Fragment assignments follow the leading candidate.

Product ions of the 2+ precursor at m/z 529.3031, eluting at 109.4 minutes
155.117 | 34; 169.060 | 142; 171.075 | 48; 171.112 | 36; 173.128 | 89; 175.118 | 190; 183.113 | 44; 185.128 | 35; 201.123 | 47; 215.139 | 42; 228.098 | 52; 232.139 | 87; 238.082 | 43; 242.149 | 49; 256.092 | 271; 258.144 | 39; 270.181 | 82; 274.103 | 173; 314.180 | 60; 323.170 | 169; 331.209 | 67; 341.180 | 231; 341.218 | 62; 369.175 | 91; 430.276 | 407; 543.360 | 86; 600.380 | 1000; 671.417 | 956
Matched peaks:
mz,ion
169.060,b2-18
171.112,int(GI)
173.128,int(SL-28)
175.118,y1
183.113,int(SL-18)
185.128,int(LA)
201.123,int(SL)
232.139,y2
242.149,int(LAG)
256.092,b3-18
258.144,int(GSL)
270.181,int(GIV)
274.103,b3
314.180,y3-17
331.209,y3
341.218,int(AGIV)
369.175,b4-18
430.276,y4
543.360,y5
600.380,y6
671.417,y7
Possible identities:
#1 EGSLAGIVVGR, 99%
Modified residues: none
Elemental formula: C45H80N14O15
Precursor mass error: -1.0 ppm
Intensity explained: 87%
Order taken from the database: E1-S3

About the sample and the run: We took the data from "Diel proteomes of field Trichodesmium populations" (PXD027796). Sample conditions: organism: Trichodesmium; material: colonies of mixed morphology; setting: open ocean surface, subtropical Atlantic; extract: SDS protein extract, tryptic digest. Proteins were proteolysed with trypsin. Recorded on Q Exactive HF.